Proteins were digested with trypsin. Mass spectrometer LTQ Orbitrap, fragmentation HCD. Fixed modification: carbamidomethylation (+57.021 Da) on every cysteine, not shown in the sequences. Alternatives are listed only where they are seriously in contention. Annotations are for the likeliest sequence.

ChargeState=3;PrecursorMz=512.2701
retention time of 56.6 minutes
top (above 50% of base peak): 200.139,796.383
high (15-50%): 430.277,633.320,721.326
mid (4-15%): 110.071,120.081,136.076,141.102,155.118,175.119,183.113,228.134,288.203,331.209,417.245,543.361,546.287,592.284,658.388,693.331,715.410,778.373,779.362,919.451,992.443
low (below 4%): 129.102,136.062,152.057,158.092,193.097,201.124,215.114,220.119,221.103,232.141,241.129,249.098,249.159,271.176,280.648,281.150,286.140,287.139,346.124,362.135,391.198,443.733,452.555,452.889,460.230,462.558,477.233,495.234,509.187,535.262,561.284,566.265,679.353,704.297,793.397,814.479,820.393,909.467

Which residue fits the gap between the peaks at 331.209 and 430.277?
The gap equals 99.068 and corresponds to valine (V), which has a residue mass of 99.068.

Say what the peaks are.
  721.326 b6
  430.277 y4
  136.076 immonium Y
  715.410 y7
  175.119 y1
  992.443 b9
  331.209 y3
  543.361 y5
  693.331 a6
  592.284 b5
  658.388 y6
  158.092 y1-NH3
  232.141 y2
  814.479 y8
  535.262 b4
  215.114 y2-NH3
  286.140 internal-GEV
  241.129 b2-NH3
  704.297 b6-NH3
  820.393 b7

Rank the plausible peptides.
TRYNGEVGDIVVGR (confidence 99%)
Apparently also in the isolation window: NIYSEELR/2 at m/z 512.26, with b2 228.134, y2 288.203, b3 391.198, y3 417.245, y4 546.287, y5 633.320, y6 796.383, y7 909.467